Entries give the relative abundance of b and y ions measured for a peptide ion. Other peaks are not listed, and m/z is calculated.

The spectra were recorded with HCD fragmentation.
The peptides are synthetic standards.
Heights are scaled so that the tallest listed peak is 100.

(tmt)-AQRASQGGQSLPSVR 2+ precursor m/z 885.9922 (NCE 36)
1) pico 175.119 intens. 100 (y1)
2) pico 301.207 intens. 14 (b1)
3) pico 458.272 intens. 43 (y4)
4) pico 557.302 intens. 14 (b9^2)
5) pico 571.356 intens. 14 (y5)
6) pico 585.367 intens. 14 (b3)
7) pico 600.818 intens. 57 (b10^2)
8) pico 657.360 intens. 43 (b11^2)
9) pico 735.892 intens. 14 (y14^2)
10) pico 749.402 intens. 29 (b13^2)
11) pico 798.936 intens. 29 (b14^2)
12) pico 871.495 intens. 29 (b6)
13) pico 900.490 intens. 14 (y9)
14) pico 1115.580 intens. 14 (y11)
15) pico 1186.617 intens. 43 (y12)
16) pico 1200.628 intens. 14 (b10)
17) pico 1313.712 intens. 57 (b11)
18) pico 1596.865 intens. 29 (b14)

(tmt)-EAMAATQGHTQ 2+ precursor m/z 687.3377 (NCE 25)
1) pico 147.076 intens. 2 (y1)
2) pico 248.124 intens. 13 (y2)
3) pico 359.213 intens. 5 (b1)
4) pico 385.183 intens. 12 (y3)
5) pico 430.250 intens. 2 (b2)
6) pico 442.204 intens. 11 (y4)
7) pico 561.290 intens. 3 (b3)
8) pico 563.779 intens. 69 (b9^2)
9) pico 570.263 intens. 3 (y5)
10) pico 614.303 intens. 100 (b10^2)
11) pico 632.328 intens. 6 (b4)
12) pico 671.311 intens. 5 (y6)
13) pico 703.365 intens. 10 (b5)
14) pico 742.348 intens. 3 (y7)
15) pico 804.412 intens. 9 (b6)
16) pico 813.385 intens. 2 (y8)
17) pico 932.471 intens. 10 (b7)
18) pico 989.492 intens. 21 (b8)
19) pico 1015.463 intens. 2 (y10)
20) pico 1126.551 intens. 5 (b9)

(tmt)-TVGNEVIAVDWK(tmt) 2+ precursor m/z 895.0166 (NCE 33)
1) pico 331.218 intens. 27 (b1)
2) pico 376.276 intens. 24 (y1)
3) pico 430.286 intens. 22 (b2)
4) pico 487.308 intens. 7 (b3)
5) pico 562.355 intens. 100 (y2)
6) pico 601.351 intens. 8 (b4)
7) pico 677.382 intens. 19 (y3)
8) pico 730.393 intens. 18 (b5)
9) pico 776.450 intens. 8 (y4)
10) pico 829.462 intens. 20 (b6)
11) pico 847.488 intens. 16 (y5)
12) pico 942.546 intens. 13 (b7)
13) pico 960.572 intens. 10 (y6)
14) pico 1013.583 intens. 9 (b8)
15) pico 1059.640 intens. 5 (y7)
16) pico 1112.651 intens. 6 (b9)
17) pico 1188.683 intens. 2 (y8)
18) pico 1227.678 intens. 20 (b10)
19) pico 1302.725 intens. 1 (y9)
20) pico 1359.747 intens. 5 (y10)
21) pico 1458.815 intens. 2 (y11)

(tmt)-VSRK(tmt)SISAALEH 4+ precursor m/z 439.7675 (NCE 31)
1) pico 156.077 intens. 68 (y1)
2) pico 285.119 intens. 3 (y2)
3) pico 339.559 intens. 1 (b5^3)
4) pico 398.203 intens. 1 (y3)
5) pico 406.264 intens. 2 (b7^3)
6) pico 429.943 intens. 5 (b8^3)
7) pico 453.622 intens. 29 (b9^3)
8) pico 469.241 intens. 2 (y4)
9) pico 491.317 intens. 35 (b10^3)
10) pico 534.331 intens. 100 (b11^3)
11) pico 627.310 intens. 2 (y6)
12) pico 644.411 intens. 6 (b8^2)
13) pico 679.930 intens. 18 (b9^2)
14) pico 736.472 intens. 6 (b10^2)

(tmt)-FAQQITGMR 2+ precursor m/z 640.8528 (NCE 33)
1) pico 175.119 intens. 82 (y1)
2) pico 306.159 intens. 4 (y2)
3) pico 363.181 intens. 13 (y3)
4) pico 377.239 intens. 58 (b1)
5) pico 448.276 intens. 41 (b2)
6) pico 464.229 intens. 13 (y4)
7) pico 576.334 intens. 50 (b3)
8) pico 577.313 intens. 21 (y5)
9) pico 704.393 intens. 100 (b4)
10) pico 817.477 intens. 37 (b5)
11) pico 833.430 intens. 24 (y7)
12) pico 904.467 intens. 67 (y8)
13) pico 918.525 intens. 29 (b6)
14) pico 975.546 intens. 31 (b7)
15) pico 1106.587 intens. 25 (b8)

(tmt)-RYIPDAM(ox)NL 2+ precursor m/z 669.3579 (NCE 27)
1) pico 246.145 intens. 9 (y2)
2) pico 386.271 intens. 3 (b1)
3) pico 393.180 intens. 3 (y3)
4) pico 437.753 intens. 100 (b5^2)
5) pico 464.217 intens. 10 (y4)
6) pico 473.271 intens. 7 (b6^2)
7) pico 546.789 intens. 19 (b7^2)
8) pico 549.335 intens. 3 (b2)
9) pico 603.811 intens. 36 (b8^2)
10) pico 662.419 intens. 28 (b3)
11) pico 676.297 intens. 21 (y6)
12) pico 789.381 intens. 1 (y7)
13) pico 874.498 intens. 18 (b5)
14) pico 945.536 intens. 5 (b6)
15) pico 1092.571 intens. 6 (b7)

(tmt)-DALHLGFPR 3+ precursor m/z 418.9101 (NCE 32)
1) pico 175.119 intens. 6 (y1)
2) pico 272.172 intens. 8 (y2)
3) pico 333.692 intens. 24 (b4^2)
4) pico 345.197 intens. 11 (b1)
5) pico 363.706 intens. 8 (y6^2)
6) pico 390.234 intens. 2 (b5^2)
7) pico 416.234 intens. 46 (b2)
8) pico 418.745 intens. 5 (b6^2)
9) pico 419.240 intens. 19 (y3)
10) pico 420.248 intens. 2 (y7^2)
11) pico 476.262 intens. 70 (y4)
12) pico 529.318 intens. 100 (b3)
13) pico 589.346 intens. 52 (y5)
14) pico 666.377 intens. 10 (b4)
15) pico 726.405 intens. 5 (y6)

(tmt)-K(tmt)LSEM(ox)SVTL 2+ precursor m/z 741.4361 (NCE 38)
1) pico 132.102 intens. 6 (y1)
2) pico 233.150 intens. 36 (y2)
3) pico 332.218 intens. 1 (y3)
4) pico 458.797 intens. 57 (b4^2)
5) pico 532.315 intens. 43 (b5^2)
6) pico 575.831 intens. 100 (b6^2)
7) pico 587.428 intens. 13 (b1)
8) pico 625.365 intens. 40 (b7^2)
9) pico 675.889 intens. 18 (b8^2)
10) pico 787.544 intens. 4 (b3)
11) pico 916.587 intens. 12 (b4)
12) pico 1063.622 intens. 3 (b5)
13) pico 1150.654 intens. 6 (b6)
14) pico 1249.723 intens. 1 (b7)

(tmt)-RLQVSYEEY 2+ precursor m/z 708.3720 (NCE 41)
1) pico 182.081 intens. 100 (y1)
2) pico 363.745 intens. 15 (b4^2)
3) pico 386.271 intens. 35 (b1)
4) pico 407.261 intens. 94 (b5^2)
5) pico 488.793 intens. 40 (b6^2)
6) pico 499.355 intens. 40 (b2)
7) pico 553.314 intens. 54 (b7^2)
8) pico 617.835 intens. 20 (b8^2)
9) pico 627.414 intens. 28 (b3)
10) pico 726.482 intens. 28 (b4)
11) pico 813.514 intens. 58 (b5)
12) pico 976.578 intens. 35 (b6)
13) pico 1105.620 intens. 40 (b7)